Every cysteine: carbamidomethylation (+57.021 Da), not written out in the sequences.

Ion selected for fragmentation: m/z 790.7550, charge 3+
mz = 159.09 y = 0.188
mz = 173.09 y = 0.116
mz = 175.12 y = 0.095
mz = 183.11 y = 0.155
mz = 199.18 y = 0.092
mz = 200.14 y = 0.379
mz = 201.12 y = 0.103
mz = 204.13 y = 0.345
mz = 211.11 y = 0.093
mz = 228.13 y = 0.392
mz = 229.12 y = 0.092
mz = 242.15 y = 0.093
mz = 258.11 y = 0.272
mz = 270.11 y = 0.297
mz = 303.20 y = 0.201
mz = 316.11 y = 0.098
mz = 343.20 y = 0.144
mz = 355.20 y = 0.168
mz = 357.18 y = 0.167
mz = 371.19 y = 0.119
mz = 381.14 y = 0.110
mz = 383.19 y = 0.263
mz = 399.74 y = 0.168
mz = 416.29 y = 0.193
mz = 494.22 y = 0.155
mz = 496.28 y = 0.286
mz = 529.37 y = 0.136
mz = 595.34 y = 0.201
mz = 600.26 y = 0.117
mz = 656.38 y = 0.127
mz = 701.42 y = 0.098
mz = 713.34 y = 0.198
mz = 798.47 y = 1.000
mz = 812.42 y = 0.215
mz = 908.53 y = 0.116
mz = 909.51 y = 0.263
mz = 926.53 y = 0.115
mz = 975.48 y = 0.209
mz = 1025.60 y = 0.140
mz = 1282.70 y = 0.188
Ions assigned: 204.13: y2, 303.20: y3, 416.29: y4, 529.37: y5, 701.42: y7, 798.47: y8, 399.74: y8(2+), 926.53: y9, 1025.60: y10, 1282.70: y13, 228.13: b2, 600.26: b6, 713.34: b7, 812.42: b8, 975.48: b9, 908.53: y9-18, 909.51: y9-17, 211.11: b2-17, 200.14: a2, 201.12: int. LD-28, 229.12: int. LD, 242.15: int. AGI, 258.11: int. EAG, 270.11: int. PGD, 316.11: int. DEA, 357.18: int. EVQ, 371.19: int. EAGI, 383.19: int. PGDI, 496.28: int. PGDIL, 595.34: int. PGDILV
Proposed peptide: NLDEAGIVYIGAEVQPGDILVGK
Chance of being right: 0.99
Formula: C106H172N26O35
Calculated mass: 2369.2478 Da
Protein: DNA-directed RNA polymerase subunit beta (rpoB, Q5LMQ5)
Organism: Ruegeria pomeroyi
Order taken from the database: N1-L2, D3-G6, G11-E13, G17-D18, G22-K23

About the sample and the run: Species in the dataset: Alteromonas macleodii and Ruegeria pomeroyi DSS-3. The sample: strain: DSS-3; material: cells; medium: acetate. The proteins were cleaved with trypsin. Note that the instrument was Orbitrap Fusion.